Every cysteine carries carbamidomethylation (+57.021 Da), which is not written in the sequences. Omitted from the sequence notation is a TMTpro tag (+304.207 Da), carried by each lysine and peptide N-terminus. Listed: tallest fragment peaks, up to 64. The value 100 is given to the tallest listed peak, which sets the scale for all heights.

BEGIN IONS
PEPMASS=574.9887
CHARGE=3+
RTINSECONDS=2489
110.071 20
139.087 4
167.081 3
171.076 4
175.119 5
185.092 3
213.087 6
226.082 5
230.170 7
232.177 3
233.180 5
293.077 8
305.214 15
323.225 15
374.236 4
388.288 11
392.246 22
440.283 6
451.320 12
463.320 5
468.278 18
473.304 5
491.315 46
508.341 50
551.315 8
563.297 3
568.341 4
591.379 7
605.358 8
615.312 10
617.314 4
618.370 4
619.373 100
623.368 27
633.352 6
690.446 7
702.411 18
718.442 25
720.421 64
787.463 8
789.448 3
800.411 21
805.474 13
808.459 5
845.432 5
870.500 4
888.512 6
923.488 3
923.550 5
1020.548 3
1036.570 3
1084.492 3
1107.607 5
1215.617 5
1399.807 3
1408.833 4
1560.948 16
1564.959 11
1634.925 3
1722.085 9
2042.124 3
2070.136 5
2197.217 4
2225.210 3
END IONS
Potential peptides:
1. SVQVSTN[Ammonia-loss]PDGK	likely
Measured neutral mass: 1721.944 Da
Annotation: 619.373 [b3+]; 720.421 [y4+]; 508.341 [y2+]; 491.315 [b2+]; 623.368 [y3+]; 718.442 [b4+]; 392.246 [b1+]; 800.411 [y5-NH3+]; 702.411 [y4-H2O+]; 305.214 [whole tag]; 805.474 [b5+]; 451.320 [y1+]; 787.463 [b5-H2O+]; 605.358 [y3-H2O+]; 591.379 [a3+]; 690.446 [a4+]; 888.512 [b6-H2O+]; 213.087 [internal-PD]; 463.320 [a2+]; 473.304 [b2-H2O+]; 1215.617 [b9+]; 185.092 [internal-PD-CO]

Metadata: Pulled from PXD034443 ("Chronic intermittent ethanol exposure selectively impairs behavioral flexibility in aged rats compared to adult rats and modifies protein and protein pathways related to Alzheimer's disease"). This one is from Rattus norvegicus. Sample conditions: material: hippocampus; time: aged (70 weeks old at start); tmt mix: ethanol gavage and water gavage rats; fraction: 1. Proteolytic enzyme: trypsin. Data were collected on Q Exactive HF.